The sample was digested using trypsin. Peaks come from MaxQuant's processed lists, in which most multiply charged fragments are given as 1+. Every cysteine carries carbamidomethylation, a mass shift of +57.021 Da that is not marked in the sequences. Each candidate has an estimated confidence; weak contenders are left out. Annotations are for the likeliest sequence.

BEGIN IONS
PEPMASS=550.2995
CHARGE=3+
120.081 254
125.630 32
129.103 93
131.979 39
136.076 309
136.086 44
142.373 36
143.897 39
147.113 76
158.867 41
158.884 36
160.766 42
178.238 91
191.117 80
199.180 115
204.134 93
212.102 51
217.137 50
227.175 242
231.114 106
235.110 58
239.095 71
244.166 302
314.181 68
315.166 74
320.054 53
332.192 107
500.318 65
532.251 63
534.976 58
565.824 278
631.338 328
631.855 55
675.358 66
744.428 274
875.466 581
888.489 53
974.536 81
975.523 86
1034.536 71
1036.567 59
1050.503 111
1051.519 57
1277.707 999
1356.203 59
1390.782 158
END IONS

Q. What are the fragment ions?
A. 120.08 = imm F, 129.10 = y1-H2O, 136.08 = imm Y, 147.11 = y1, 231.11 = a2, 244.17 = y2, 500.32 = y4, 532.25 = internal RPYD, 565.82 = y9²⁺, 675.36 = b5, 974.54 = y8, 1050.50 = b8, 1277.71 = y10, 1390.78 = y11

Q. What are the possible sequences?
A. {"(pyro)-QFLFRPYDVQKPK": "99%"}

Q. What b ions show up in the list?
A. b5 and b8.